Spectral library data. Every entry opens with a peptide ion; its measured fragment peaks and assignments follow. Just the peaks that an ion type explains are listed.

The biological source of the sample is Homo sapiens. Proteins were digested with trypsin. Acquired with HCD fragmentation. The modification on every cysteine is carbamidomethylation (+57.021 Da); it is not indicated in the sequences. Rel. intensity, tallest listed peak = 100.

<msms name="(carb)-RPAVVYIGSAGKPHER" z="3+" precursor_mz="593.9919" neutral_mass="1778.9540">
<mz_values>136.08 175.12 186.12 200.11 235.12 257.16 269.64 283.67 362.20 365.21 397.72 424.20 439.28 441.22 467.27 469.74 521.25 538.27 538.35 549.31 566.34 666.37 701.41 712.38 723.39 729.40 794.43 814.49 842.49 881.46 899.51 920.47 938.48 958.55 986.54 1051.57 1114.60 1214.63</mz_values>
<intensity_values>75 27 24 11 9 4 11 5 7 6 4 4 6 7 35 11 13 100 12 6 88 8 21 8 42 82 24 9 9 26 8 6 88 5 6 20 8 6</intensity_values>
<label>"immonium Y" "y1+" "int GK" "b1+" "int PH" "int AGK" "y4++" "b5++" "y6++" "b6++" "y7++" "y3-NH3+" "a4+" "y3+" "b4+" "y9++" "y4-NH3+" "y4+" "a5+" "b5-NH3+" "b5+" "y5+" "a6+" "b6-NH3+" "y6+" "b6+" "y7+" "a7+" "b7+" "y8+" "b8+" "y9-H2O+" "y9+" "a9+" "b9+" "y10+" "b11+" "y11+"</label>
</msms>
ID confidence: confident

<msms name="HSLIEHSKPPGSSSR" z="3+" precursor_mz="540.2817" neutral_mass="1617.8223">
<mz_values>110.07 173.13 175.12 197.10 198.12 201.12 216.13 225.10 243.13 267.11 295.65 335.18 338.18 344.17 350.18 353.19 359.19 380.19 402.70 408.22 451.26 457.75 467.22 482.23 493.23 493.27 515.27 520.27 534.27 552.31 562.30 572.28 573.26 580.31 590.29 669.33 670.31 687.34 689.36 699.35 717.37 741.39 815.43 902.47</mz_values>
<intensity_values>49 3 8 5 3 3 12 32 3 7 20 6 8 49 3 6 10 5 4 3 8 10 3 4 8 3 3 4 3 4 7 3 3 23 56 5 5 100 5 3 6 5 7 9</intensity_values>
<label>"immonium H" "int SL-CO" "y1+" "a2+" "int SK-H2O" "int SL" "int SK" "b2+" "int IE" "int EH" "y6++" "int HSK-H2O" "b3+" "y7++" "b6-H2O++" "int HSK" "b6++" "int IEH" "b7++" "y8++" "b4+" "b8-H2O++" "int IEHS" "int EHSK" "y5+" "int LIEH" "b9++" "y10++" "p-H2O+++" "a5+" "b5-H2O+" "y6-H2O+" "y6-NH3+" "b5+" "y6+" "y7-H2O+" "y7-NH3+" "y7+" "y13-NH3++" "b6-H2O+" "b6+" "y14++" "y8+" "y9+"</label>
</msms>
ID confidence: confident